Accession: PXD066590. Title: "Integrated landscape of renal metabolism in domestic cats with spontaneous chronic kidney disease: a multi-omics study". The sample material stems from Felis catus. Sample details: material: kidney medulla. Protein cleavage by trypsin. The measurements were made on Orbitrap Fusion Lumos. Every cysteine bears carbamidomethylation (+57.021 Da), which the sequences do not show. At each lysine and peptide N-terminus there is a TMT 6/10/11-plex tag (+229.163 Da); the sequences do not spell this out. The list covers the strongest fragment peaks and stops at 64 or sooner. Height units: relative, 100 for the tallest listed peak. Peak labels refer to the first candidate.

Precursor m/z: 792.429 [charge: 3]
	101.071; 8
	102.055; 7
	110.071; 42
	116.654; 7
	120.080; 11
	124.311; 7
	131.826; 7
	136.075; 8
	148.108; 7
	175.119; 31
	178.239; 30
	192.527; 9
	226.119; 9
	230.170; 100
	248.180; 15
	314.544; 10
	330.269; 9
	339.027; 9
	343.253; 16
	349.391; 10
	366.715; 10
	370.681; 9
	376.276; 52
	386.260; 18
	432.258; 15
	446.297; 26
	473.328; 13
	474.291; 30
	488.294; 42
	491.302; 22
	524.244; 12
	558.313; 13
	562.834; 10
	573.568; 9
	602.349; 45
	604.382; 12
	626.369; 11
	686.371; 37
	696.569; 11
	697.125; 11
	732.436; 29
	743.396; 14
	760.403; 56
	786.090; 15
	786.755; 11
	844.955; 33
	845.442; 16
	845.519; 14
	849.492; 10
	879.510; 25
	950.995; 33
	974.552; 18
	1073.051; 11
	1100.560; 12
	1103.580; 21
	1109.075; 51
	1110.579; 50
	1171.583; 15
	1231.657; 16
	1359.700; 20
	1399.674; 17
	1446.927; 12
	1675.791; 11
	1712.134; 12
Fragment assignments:
- y1 +K, 376.276
- y2 +D, 491.302
- y3 +I, 604.382
- y5 +FQ, 879.510
- b1 +L, 343.253
- b4 +FNQ, 732.436
- b5 +L, 845.519
- b6 +E, 974.552
- b7 +E, 1103.580
- b8 +Q, 1231.657
- b9 +Q, 1359.700
- precursor-NH3(3+), 786.755
- imm(Q), 101.071
- imm(E), 102.055
- imm(H), 110.071
- imm(F), 120.080
- whole tag, 230.170
ID: LFNQLEEQQHFQIDK
How sure: 99%
PTMs: only the fixed ones | Calculated mass: 2374.2687 Da | Bond coverage: 11 of 14 | Taxon: Felis catus | Measured neutral mass: 2374.265 Da | Residues whose order the peaks leave open: F2-Q4, F11-Q12